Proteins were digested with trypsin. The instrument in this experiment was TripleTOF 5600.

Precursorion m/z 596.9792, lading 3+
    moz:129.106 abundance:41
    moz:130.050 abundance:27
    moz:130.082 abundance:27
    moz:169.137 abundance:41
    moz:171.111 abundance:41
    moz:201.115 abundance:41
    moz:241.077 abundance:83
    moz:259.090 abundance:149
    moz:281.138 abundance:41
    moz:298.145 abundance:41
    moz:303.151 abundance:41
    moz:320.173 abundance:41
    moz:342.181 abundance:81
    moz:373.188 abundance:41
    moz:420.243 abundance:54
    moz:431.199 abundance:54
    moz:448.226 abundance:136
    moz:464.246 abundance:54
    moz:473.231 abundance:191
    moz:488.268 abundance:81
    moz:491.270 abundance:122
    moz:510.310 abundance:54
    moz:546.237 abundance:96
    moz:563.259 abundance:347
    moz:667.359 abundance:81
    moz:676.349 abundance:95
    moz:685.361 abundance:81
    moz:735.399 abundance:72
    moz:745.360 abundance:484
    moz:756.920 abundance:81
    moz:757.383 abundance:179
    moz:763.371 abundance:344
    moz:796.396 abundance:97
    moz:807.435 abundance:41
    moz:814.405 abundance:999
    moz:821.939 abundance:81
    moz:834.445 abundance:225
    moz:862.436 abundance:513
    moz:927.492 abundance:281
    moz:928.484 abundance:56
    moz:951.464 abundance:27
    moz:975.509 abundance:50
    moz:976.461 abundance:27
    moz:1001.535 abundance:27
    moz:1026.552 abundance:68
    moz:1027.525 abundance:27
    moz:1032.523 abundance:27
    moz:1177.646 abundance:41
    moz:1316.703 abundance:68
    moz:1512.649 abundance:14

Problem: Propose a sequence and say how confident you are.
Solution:
1) RYQDISVLGQRPVEE, 99%

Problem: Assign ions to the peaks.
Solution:
130.050 → y1-H2O
171.111 → int(LG)
259.090 → y2-H2O
303.151 → b2-NH3
320.173 → b2
373.188 → b6-H2O^2
420.243 → a3
431.199 → b3-NH3
448.226 → b3
464.246 → y8^2
473.231 → y4
488.268 → b8^2
546.237 → b4-NH3
563.259 → b4
676.349 → b5
745.360 → b6-H2O
756.920 → b13^2
757.383 → y6
763.371 → b6
796.396 → y7-H2O
814.405 → y7
834.445 → a7
862.436 → b7
927.492 → y8
975.509 → b8
1026.552 → y9
1316.703 → b11